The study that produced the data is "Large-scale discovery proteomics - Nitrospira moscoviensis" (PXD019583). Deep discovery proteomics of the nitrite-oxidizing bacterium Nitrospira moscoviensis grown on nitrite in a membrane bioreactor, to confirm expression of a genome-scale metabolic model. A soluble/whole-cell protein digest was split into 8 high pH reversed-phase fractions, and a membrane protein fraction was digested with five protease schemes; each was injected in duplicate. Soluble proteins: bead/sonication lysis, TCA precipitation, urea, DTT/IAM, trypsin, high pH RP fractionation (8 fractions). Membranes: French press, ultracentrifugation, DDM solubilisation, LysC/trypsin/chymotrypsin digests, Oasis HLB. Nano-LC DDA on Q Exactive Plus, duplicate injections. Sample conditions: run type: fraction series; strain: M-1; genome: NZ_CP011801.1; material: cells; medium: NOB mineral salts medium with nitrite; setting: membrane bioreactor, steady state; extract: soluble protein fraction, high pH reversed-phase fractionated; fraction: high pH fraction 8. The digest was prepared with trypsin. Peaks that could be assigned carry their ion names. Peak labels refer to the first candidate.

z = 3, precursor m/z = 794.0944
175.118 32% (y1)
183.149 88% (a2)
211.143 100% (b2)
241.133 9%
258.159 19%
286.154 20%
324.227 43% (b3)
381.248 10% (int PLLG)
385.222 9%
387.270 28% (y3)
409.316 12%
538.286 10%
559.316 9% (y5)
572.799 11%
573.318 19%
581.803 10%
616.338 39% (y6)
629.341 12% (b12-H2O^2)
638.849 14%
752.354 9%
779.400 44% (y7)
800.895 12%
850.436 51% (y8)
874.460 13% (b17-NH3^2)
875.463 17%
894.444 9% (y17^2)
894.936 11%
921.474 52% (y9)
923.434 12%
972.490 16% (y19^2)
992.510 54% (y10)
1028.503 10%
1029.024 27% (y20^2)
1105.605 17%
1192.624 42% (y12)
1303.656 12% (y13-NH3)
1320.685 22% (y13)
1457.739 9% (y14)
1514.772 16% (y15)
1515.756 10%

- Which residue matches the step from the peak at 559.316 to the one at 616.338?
  The difference is 57.022, which corresponds to glycine (G), residue mass 57.021.

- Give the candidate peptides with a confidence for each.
  IPLLGVC[Carbamidomethyl]LGHQSLAAAYGGDVIR (prob. 0.99)